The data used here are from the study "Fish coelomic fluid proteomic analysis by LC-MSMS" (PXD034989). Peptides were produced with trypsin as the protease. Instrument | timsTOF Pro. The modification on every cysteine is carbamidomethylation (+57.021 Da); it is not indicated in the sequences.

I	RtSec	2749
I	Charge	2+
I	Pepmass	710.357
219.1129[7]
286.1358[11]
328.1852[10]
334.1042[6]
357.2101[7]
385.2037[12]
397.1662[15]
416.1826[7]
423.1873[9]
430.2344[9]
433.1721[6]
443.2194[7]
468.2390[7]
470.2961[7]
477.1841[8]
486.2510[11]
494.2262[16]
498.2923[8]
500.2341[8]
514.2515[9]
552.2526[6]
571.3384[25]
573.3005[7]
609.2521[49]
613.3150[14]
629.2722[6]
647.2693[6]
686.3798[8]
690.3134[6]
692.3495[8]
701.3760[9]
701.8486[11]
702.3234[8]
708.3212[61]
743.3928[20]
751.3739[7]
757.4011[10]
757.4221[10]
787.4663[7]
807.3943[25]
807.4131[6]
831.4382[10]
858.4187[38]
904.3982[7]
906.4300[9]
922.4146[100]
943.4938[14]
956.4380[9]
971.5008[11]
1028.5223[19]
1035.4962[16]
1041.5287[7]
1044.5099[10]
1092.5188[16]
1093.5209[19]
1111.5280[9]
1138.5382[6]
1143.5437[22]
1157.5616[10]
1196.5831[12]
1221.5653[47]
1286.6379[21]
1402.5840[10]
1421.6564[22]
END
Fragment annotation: [(423.19, "y3 +M(ox)EK"), (494.23, "y4 +A"), (609.25, "y5 +D"), (708.32, "y6 +V"), (807.39, "y7 +V"), (922.41, "y8 +D"), (1035.50, "y9 +I"), (1092.52, "y10 +G"), (1221.57, "y11 +E"), (328.19, "b3 +VVE"), (385.20, "b4 +G"), (498.29, "b5 +I"), (613.32, "b6 +D"), (690.31, "y6-H2O"), (743.39, "y7-CH4SO"), (858.42, "y8-CH4SO"), (904.40, "y8-H2O"), (971.50, "y9-CH4SO"), (1028.52, "y10-CH4SO"), (1157.56, "y11-CH4SO"), (357.21, "a4"), (470.30, "a5"), (286.14, "internal-VEG"), (334.10, "internal-DAM(ox)"), (433.17, "internal-VDAM(ox)"), (1093.52, "y10 M+1")]
Best candidate: VVEGIDVVDAM(ox)EK (0.99)
PTMs: oxidation on M11; Elemental formula: C60H102N14O23S; Explained intensity: 59%; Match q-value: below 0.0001; Precursor neutral mass: 1418.699 Da